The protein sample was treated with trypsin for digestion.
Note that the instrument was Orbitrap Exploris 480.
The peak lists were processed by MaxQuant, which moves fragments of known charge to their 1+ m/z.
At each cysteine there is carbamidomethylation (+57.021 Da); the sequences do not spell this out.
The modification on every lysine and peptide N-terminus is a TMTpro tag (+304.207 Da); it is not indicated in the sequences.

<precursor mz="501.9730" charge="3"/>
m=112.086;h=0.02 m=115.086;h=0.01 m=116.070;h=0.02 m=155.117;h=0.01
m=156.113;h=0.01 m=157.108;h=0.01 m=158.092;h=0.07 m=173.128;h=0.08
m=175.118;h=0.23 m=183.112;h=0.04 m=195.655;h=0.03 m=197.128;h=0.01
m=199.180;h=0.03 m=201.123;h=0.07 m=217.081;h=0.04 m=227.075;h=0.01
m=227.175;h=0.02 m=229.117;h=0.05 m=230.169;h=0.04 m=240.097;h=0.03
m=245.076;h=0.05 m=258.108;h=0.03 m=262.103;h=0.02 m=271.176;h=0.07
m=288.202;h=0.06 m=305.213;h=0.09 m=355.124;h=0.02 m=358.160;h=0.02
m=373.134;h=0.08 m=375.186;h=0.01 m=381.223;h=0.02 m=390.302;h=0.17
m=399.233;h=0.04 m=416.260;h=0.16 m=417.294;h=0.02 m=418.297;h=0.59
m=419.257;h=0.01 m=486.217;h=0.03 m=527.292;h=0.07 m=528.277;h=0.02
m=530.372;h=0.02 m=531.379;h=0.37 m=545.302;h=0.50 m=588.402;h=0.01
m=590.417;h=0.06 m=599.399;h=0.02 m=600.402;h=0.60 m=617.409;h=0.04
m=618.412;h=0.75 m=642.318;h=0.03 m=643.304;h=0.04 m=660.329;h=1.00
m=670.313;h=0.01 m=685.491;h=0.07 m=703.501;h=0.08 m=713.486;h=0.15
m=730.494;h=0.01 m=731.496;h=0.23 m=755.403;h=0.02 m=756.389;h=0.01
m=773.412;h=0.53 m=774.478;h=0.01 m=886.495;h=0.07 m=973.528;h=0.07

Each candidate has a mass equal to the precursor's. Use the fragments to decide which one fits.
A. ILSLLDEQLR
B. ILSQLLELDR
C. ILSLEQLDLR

Option A: ILSLLDEQLR. How many b and y ions does each candidate match? 12 for A, 6 for B and 9 for C.

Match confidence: near certain
Ion assignments: Imm-R-NH3 at 112.086; y1-H2O+ at 157.108; y1-NH3+ at 158.092; internal LS-CO at 173.128; y1+ at 175.118; internal LS-H2O at 183.112; internal LL-CO at 199.180; internal LS at 201.123; internal DE-CO at 217.081; internal LL at 227.175; internal LD at 229.117; internal EQ-H2O at 240.097; internal DE at 245.076; internal EQ at 258.108; y2-NH3+ at 271.176; y2+ at 288.202; intact tag at 305.213; internal DEQ-H2O at 355.124; internal LDE at 358.160; internal DEQ at 373.134; a1+ at 390.302; y3-NH3+ at 399.233; y3+ at 416.260; b1+ at 418.297; internal LDEQ at 486.217; y4-H2O+ at 527.292; y4-NH3+ at 528.277; b2+ at 531.379; y4+ at 545.302; a3+ at 590.417; b3-H2O+ at 600.402; b3+ at 618.412; y5-H2O+ at 642.318; y5-NH3+ at 643.304; y5+ at 660.329; a4+ at 703.501; b4-H2O+ at 713.486; b4+ at 731.496; y6-H2O+ at 755.403; y6-NH3+ at 756.389; y6+ at 773.412; y7+ at 886.495; y8+ at 973.528